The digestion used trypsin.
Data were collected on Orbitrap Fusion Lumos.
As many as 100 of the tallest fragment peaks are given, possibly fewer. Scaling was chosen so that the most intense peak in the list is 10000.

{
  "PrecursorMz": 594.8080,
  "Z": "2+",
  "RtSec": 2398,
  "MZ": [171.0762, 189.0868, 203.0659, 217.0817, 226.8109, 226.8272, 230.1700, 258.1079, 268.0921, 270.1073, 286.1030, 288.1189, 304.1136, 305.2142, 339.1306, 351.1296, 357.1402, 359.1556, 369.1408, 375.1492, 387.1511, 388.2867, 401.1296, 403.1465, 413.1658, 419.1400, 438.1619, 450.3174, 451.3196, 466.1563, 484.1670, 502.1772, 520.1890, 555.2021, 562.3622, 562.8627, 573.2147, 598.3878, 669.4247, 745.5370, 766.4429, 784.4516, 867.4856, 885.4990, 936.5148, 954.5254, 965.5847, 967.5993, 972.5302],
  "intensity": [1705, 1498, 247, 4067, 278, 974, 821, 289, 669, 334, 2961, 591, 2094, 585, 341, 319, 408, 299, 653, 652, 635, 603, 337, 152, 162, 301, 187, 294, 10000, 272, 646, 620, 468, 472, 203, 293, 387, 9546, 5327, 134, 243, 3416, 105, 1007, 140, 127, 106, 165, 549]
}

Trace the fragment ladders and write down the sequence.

From precursor m/z 594.8080 and charge 2+, the neutral mass comes to 1187.601 Da.

y series read C-terminus first; origin at water plus a proton (19.018):
y1 451.3196: +432.3018 = K(+304.21)
y2 598.3878: +147.0682 = F
y3 669.4247: +71.0369 = A
y4 784.4516: +115.0269 = D
y5 885.4990: +101.0474 = T
y6 972.5302: +87.0312 = S
The gap from the last y ion to the whole peptide (MH+) is 216.08, which corresponds to a gap that could be C + L/I, or D + T, or E + S

b-ion series, N-terminus onward, starting at 1.007 (a proton):
b2 217.0817: +216.0744 = a gap that could be C + L/I, or D + T, or E + S
b3 304.1136: +87.0319 = S
b5 520.1890: +216.0754 = a gap that could be C + L/I, or D + T, or E + S
MH+ minus water minus the last b ion: 650.41 = a gap that this step does not resolve

Result: [216.0744]STDAFK[+304.2071], incomplete where a mass is shown.

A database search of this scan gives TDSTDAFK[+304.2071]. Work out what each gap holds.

216.0744 = TD (calculated 216.075)
Total: 1187.599 Da calculated, 1187.601 Da from the precursor.

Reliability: high
What each peak is: 189.0868 a2; 203.0659 internal DS; 217.0817 b2; 270.1073 internal TDA-H2O; 286.1030 b3-H2O; 288.1189 internal TDA; 304.1136 b3; 305.2142 intact tag; 375.1492 internal STDA; 387.1511 b4-H2O; 419.1400 internal DSTD; 451.3196 y1; 502.1772 b5-H2O; 520.1890 b5; 573.2147 b6-H2O; 598.3878 y2; 669.4247 y3; 766.4429 y4-H2O; 784.4516 y4; 867.4856 y5-H2O; 885.4990 y5; 954.5254 y6-H2O; 972.5302 y6